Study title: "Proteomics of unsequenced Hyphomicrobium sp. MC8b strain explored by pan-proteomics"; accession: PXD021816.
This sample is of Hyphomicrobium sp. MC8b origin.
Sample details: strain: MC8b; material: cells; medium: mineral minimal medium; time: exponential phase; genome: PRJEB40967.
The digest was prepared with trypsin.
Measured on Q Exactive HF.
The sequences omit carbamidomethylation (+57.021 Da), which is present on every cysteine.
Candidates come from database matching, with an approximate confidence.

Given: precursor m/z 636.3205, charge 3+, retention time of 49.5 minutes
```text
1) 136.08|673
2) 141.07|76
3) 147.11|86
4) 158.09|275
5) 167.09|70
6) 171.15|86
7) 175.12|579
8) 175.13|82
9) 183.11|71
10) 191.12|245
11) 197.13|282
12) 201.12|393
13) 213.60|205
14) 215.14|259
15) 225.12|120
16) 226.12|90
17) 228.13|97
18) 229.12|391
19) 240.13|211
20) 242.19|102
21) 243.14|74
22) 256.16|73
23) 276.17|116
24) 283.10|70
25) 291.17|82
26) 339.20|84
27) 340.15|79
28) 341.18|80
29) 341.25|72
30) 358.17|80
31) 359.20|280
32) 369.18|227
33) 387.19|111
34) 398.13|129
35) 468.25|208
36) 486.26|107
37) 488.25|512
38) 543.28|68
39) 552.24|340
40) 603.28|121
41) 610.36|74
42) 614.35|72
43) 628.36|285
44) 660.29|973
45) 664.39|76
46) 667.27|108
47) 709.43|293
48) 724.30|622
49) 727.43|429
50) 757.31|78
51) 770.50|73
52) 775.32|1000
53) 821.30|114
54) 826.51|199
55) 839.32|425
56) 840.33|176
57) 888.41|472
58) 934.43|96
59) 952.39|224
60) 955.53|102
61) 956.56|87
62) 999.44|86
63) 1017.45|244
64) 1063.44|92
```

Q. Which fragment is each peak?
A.
175.12	y1 +R
276.17	y2 +T
552.24	y4 +EM(ox)
667.27	y5 +D
724.30	y6 +G
839.32	y7 +D
952.39	y8 +L
242.19	b2 +IK
341.25	b3 +V
628.36	b6 +EGT
727.43	b7 +V
826.51	b8 +V
955.53	b9 +E
158.09	y1-NH3
359.20	y3-CH4SO
488.25	y4-CH4SO
660.29	y6-CH4SO
775.32	y7-CH4SO
821.30	y7-H2O
888.41	y8-CH4SO
1017.45	y9-CH4SO
1063.44	y9-H2O
610.36	b6-H2O
709.43	b7-H2O
387.19	internal VEGT

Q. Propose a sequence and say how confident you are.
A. IKVEGTVVELDGDEM(ox)TR, very high, 99%

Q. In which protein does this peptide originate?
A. Isocitrate dehydrogenase [NADP] (SAMN04488557_1173, A0A1I7N371, Hyphomicrobium facile), residues 4 to 20 (other genes whose proteins hold it: 1).

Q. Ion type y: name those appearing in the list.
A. y1, y2, y4, y5, y6, y7 and y8.

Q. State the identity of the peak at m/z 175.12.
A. m/z 175.12 is identified as y1, representing the last residue (R), charge 1+.